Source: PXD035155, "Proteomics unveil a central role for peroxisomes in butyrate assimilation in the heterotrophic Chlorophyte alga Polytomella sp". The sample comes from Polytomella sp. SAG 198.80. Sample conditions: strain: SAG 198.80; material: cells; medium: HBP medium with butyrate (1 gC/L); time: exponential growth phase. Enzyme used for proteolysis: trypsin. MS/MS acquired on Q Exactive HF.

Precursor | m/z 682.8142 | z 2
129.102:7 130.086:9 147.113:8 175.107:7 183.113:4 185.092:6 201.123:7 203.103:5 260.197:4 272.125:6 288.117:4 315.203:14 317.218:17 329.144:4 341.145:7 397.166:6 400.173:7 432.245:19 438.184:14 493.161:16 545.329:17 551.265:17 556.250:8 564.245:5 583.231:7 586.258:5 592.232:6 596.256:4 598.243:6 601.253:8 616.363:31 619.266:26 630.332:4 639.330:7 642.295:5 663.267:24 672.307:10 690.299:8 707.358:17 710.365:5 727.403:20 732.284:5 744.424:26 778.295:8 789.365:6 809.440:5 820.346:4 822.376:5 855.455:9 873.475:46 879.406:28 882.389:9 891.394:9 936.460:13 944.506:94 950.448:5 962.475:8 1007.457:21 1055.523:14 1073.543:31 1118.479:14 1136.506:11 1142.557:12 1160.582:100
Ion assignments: 147.113 y1 +K, 438.184 y3 +C(cam)M, 551.265 y4 +L, 707.358 y6 +GV, 879.406 y8 +GD, 950.448 y9 +A, 1007.457 y10 +G, 1136.506 y11 +E, 129.102 y1-H2O, 130.086 y1-NH3, 201.123 a2
Best hit: EVEGAGDGVLC(cam)MK 99%
Mass error: +1.9 ppm
Intensity explained: 16%
Protein match: Acetyl-coenzyme A synthetase (PPAR00522_LOCUS11893, A0A6U0VSC6)
Neutral mass: 1363.614 Da